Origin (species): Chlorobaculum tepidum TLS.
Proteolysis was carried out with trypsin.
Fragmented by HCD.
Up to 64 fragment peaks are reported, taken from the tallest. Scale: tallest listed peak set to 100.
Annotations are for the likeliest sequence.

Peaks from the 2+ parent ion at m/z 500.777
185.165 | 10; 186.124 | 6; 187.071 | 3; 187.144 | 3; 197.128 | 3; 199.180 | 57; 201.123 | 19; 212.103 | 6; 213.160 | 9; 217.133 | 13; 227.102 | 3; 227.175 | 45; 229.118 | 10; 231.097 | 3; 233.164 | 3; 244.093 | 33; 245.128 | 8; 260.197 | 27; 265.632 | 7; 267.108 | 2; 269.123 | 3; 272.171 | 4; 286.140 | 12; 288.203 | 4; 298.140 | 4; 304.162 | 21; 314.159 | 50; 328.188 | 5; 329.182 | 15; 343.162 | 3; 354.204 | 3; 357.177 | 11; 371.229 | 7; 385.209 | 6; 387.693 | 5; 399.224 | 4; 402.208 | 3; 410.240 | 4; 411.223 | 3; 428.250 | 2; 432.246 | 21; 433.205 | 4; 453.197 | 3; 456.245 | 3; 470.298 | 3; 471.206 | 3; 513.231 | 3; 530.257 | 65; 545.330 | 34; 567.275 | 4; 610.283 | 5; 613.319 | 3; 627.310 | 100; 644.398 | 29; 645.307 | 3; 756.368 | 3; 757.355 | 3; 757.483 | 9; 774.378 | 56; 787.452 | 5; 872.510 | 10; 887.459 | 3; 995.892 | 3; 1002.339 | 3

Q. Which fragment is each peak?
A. 627.310 = y5; 530.257 = y4; 199.180 = a2; 774.378 = y6; 314.159 = y5++; 227.175 = b2; 304.162 = y2; 217.133 = int. FP-CO; 245.128 = int. FP; 265.632 = y4++; 610.283 = y5-NH3; 387.693 = y6++; 433.205 = y3; 756.368 = y6-H2O; 227.102 = int. PE; 453.197 = int. PPEE; 513.231 = y4-NH3; 757.355 = y6-NH3; 887.459 = y7

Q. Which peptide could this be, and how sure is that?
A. LLFPPEER
Certainty: 99%
Likely co-fragmented peptide: GADLVIGDIK [z=2] - 244.093 = b3; 260.197 = y2; 357.177 = b4; 432.246 = y4; 456.245 = b5; 545.330 = y5; 644.398 = y6; 757.483 = y7; 872.510 = y8